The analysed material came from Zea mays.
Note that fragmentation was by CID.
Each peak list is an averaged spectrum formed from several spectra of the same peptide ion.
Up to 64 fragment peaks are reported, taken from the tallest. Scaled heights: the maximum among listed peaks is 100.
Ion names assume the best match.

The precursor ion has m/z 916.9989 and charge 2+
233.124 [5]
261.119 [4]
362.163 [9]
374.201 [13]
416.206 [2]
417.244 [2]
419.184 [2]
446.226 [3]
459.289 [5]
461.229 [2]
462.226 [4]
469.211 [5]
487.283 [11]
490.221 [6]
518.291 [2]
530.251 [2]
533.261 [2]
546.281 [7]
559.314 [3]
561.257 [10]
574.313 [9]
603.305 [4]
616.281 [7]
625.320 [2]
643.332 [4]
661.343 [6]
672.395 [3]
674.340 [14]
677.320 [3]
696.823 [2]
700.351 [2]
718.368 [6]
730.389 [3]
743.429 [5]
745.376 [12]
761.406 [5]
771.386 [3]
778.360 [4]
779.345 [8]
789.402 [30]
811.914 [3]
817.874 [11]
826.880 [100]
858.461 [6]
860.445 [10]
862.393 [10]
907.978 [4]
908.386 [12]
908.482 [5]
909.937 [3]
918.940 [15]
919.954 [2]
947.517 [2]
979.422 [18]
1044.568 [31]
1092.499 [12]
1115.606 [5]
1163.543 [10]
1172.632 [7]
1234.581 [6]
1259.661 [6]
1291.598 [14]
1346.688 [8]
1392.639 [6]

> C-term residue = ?
The residue is arginine (R).

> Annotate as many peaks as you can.
m/z 446.226: y4
m/z 559.314: y5
m/z 672.395: y6
m/z 743.429: y7
m/z 947.517: y9
m/z 1044.568: y10
m/z 1115.606: y11
m/z 1172.632: y12
m/z 1259.661: y13
m/z 1346.688: y14
m/z 730.389: y15++
m/z 811.914: y16++
m/z 860.445: y17++
m/z 374.201: b3
m/z 487.283: b4
m/z 574.313: b5
m/z 661.343: b6
m/z 718.368: b7
m/z 789.402: b8
m/z 643.332: b6-H2O
m/z 700.351: b7-H2O
m/z 771.386: b8-H2O
m/z 459.289: a4
m/z 761.406: a8
m/z 907.978: prec-H2O++
m/z 908.482: prec-NH3++
m/z 461.229: int(PYLS)

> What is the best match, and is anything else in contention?
LPYLSSGAPGFALLEAAR
Posterior probability: 99%
Other contenders: none close

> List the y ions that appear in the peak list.
y4, y5, y6, y7, y9, y10, y11, y12, y13, y14, y15, y16 and y17.

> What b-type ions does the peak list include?
b3, b4, b5, b6, b7 and b8.